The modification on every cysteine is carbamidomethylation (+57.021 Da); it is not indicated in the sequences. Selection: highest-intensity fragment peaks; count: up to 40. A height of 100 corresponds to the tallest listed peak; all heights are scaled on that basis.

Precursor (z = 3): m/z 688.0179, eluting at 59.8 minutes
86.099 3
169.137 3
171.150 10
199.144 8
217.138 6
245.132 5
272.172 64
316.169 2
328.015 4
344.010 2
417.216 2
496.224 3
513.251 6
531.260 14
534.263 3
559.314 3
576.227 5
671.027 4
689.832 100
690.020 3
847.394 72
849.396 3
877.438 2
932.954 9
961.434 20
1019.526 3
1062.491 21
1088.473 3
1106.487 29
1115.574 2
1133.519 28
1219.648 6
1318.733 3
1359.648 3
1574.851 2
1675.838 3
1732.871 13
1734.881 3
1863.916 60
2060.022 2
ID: VVMGGDGQVSLGNTVMKGNAK [90%]
Modified residues: none
Molecular formula: C85H148N26O29S2
Calculated monoisotopic mass: 2061.0347 Da
Error: -1.4 ppm
Share of listed intensity explained: 21%
Species: Pseudomonas fluorescens
Annotation:
imm. L/I: 86.10
a2: 171.15
b2: 199.14
y6-NH3++: 316.17
y10: 1019.53
y11-NH3: 1115.57
y12: 1219.65
y13: 1318.73
y17: 1675.84
y18: 1732.87
y19: 1863.92

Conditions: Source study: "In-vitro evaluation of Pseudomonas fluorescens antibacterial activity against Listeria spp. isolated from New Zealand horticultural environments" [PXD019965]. The sample material stems from Pseudomonas fluorescens. Sample conditions: material: cells; medium: BHI broth; time: 24 h growth; extract: whole-cell lysate, tryptic digest. Digest: trypsin. These spectra were measured on TripleTOF 6600.